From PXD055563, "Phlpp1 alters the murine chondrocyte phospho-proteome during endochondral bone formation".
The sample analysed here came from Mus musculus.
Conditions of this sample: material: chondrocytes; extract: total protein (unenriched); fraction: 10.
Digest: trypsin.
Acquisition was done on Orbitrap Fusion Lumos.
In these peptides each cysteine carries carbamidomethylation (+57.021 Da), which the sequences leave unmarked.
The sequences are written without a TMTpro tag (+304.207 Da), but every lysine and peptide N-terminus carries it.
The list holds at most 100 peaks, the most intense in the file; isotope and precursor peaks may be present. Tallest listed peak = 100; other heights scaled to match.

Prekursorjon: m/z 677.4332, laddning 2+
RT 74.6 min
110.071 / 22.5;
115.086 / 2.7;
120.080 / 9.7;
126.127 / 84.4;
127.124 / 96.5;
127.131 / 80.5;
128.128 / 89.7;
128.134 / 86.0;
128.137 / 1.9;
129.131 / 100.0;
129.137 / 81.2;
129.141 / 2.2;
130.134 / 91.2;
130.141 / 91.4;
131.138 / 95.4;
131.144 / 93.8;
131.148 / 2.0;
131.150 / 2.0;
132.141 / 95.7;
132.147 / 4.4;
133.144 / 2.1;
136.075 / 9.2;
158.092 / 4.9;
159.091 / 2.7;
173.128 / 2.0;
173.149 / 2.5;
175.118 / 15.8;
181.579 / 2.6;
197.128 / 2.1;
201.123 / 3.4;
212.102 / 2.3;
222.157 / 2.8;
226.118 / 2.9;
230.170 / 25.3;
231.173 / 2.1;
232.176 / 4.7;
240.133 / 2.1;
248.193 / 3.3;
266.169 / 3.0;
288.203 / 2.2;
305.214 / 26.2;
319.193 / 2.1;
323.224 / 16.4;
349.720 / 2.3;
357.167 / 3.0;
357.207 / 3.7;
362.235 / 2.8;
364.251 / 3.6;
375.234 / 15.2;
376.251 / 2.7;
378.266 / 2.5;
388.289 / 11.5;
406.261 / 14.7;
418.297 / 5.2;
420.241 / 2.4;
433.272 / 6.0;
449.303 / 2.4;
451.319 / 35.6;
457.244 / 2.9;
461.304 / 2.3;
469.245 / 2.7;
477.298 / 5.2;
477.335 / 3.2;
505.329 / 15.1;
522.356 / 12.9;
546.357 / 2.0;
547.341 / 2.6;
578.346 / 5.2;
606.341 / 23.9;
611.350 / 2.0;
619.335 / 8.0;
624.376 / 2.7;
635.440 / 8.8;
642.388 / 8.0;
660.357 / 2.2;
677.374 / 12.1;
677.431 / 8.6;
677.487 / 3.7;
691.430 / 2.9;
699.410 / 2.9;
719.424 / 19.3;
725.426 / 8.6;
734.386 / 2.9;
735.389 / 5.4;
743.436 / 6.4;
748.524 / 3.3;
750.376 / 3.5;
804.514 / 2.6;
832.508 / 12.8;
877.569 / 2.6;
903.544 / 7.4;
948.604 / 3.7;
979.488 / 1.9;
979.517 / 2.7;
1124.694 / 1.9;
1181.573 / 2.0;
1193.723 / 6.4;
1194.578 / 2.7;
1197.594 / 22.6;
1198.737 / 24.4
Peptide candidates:
- TAELLAK | near certain
Modifications: only the fixed ones | Elemental formula: C49[13C]14H110N10[15N]4O17 | Error: -0.4 ppm | Share of listed intensity explained: 79% | Bond coverage: 6 of 6 | Protein: RNA polymerase-associated protein RTF1 homolog (Rtf1, A2AQ19) | Protein positions: 301-307 | Taxon: Mus musculus | Observed mass: 1352.852 Da | Order not shown by the fragments: none
Peak labels: y1 451.319, y2 522.356, y3 635.440, y4 748.524, y5 877.569, y6 948.604, b1 406.261, b2 477.298, b3 606.341, b4 719.424, b5 832.508, b6 903.544, y2-NH3 505.329, a1 378.266, a2 449.303, a3 578.346, a4 691.430, a5 804.514, prec++ 677.431, whole tag 305.214, reporter ion 126.127, reporter ion 127.124, reporter ion 127.131, reporter ion 128.128, reporter ion 128.134, reporter ion 128.137, reporter ion 129.131, reporter ion 129.137, reporter ion 129.141, reporter ion 130.134, reporter ion 130.141, reporter ion 131.138, reporter ion 131.144, reporter ion 131.148, reporter ion 131.150, reporter ion 132.141, reporter ion 132.147, reporter ion 133.144